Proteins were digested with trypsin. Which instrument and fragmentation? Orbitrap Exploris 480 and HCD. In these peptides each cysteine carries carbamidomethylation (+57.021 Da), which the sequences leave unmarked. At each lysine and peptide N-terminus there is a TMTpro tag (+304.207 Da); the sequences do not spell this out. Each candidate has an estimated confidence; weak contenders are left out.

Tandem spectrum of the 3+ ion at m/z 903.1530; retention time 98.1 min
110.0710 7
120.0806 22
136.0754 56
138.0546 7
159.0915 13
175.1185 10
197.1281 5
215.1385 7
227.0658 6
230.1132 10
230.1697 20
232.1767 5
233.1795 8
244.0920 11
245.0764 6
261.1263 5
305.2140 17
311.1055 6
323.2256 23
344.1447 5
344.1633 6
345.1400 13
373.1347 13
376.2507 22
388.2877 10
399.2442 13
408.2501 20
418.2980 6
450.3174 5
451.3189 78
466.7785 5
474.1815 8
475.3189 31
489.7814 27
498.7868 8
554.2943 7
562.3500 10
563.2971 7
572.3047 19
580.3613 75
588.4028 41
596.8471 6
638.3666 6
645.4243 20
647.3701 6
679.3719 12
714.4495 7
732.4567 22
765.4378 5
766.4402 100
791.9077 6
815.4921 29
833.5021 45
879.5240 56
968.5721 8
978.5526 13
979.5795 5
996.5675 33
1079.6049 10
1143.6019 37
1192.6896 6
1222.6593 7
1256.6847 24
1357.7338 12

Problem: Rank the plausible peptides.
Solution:
  AVIGSTYM(ox)LTQDEVLWEK 0.99

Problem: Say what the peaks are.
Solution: {"136.0754": "Imm-Y", "159.0915": "Imm-W", "197.1281": "int(LT-18)", "215.1385": "int(LT)", "227.0658": "int(DE-18)", "230.1132": "int(TQ)", "244.0920": "int(QD)", "245.0764": "int(DE)", "261.1263": "int(M(ox)L)", "305.2140": "cleaved tag", "311.1055": "int(YM(ox))", "344.1447": "int(DEV)", "345.1400": "int(TQD)", "373.1347": "int(QDE)", "376.2507": "b1", "451.3189": "y1", "474.1815": "int(TQDE)", "475.3189": "b2", "562.3500": "y2-18", "580.3613": "y2", "588.4028": "b3", "645.4243": "b4", "714.4495": "b5-18", "732.4567": "b5", "766.4402": "y3", "815.4921": "b6-18", "833.5021": "b6", "879.5240": "y4", "968.5721": "a7", "978.5526": "b7-18", "996.5675": "b7", "1079.6049": "b8-64", "1143.6019": "b8", "1192.6896": "b9-64", "1222.6593": "y7", "1256.6847": "b9", "1357.7338": "b10"}

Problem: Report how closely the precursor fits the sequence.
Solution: Theoretical m/z 903.1551; mass error -2.4 ppm.

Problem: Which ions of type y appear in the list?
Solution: y1, y2, y3, y4 and y7.

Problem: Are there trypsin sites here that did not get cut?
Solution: No missed sites.

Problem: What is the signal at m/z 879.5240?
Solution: m/z 879.5240 is identified as y4, representing the last 4 residues (LWEK), charge 1+.